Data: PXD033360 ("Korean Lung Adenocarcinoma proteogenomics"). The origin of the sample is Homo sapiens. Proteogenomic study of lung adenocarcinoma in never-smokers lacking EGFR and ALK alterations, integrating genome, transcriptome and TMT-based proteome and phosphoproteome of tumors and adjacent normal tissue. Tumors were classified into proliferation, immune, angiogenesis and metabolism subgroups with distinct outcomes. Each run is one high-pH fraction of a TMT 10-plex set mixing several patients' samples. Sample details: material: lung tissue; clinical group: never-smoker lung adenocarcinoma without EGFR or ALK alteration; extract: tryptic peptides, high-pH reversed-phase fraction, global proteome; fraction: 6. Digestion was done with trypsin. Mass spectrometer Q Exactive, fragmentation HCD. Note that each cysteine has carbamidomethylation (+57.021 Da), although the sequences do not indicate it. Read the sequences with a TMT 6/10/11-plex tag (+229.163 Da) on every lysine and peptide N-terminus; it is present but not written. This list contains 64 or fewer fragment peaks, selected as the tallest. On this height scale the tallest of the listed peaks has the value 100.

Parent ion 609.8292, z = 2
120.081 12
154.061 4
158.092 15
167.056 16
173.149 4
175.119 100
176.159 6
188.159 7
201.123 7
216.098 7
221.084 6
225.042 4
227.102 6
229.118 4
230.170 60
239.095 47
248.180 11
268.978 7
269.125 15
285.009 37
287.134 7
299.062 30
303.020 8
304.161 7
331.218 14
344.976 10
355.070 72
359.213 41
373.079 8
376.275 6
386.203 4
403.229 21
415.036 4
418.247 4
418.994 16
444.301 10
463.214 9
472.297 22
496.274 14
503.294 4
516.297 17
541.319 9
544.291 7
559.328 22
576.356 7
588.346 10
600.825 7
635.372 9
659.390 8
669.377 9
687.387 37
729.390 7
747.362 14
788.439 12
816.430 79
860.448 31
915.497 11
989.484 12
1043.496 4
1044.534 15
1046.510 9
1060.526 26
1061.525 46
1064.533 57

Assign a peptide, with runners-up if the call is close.
ELSQEVER
Confidence: high, 99%

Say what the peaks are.
175.119 → y1
304.161 → y2
403.229 → y3
747.362 → y6
860.448 → y7
359.213 → b1
472.297 → b2
559.328 → b3
687.387 → b4
816.430 → b5
915.497 → b6
1044.534 → b7
158.092 → y1-NH3
287.134 → y2-NH3
386.203 → y3-NH3
541.319 → b3-H2O
669.377 → b4-H2O
331.218 → a1
444.301 → a2
659.390 → a4
788.439 → a5
600.825 → precursor-H2O^2+
201.123 → internal-LS
216.098 → internal-SQ
229.118 → internal-EV
230.170 → tag ion

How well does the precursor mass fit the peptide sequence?
Error -1.3 ppm vs. calculated m/z 609.8300.

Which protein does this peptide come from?
Filamin A-interacting protein 1-like (FILIP1L, Q4L180), residues 627 to 634.

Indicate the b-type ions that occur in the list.
b1, b2, b3, b4, b5, b6 and b7.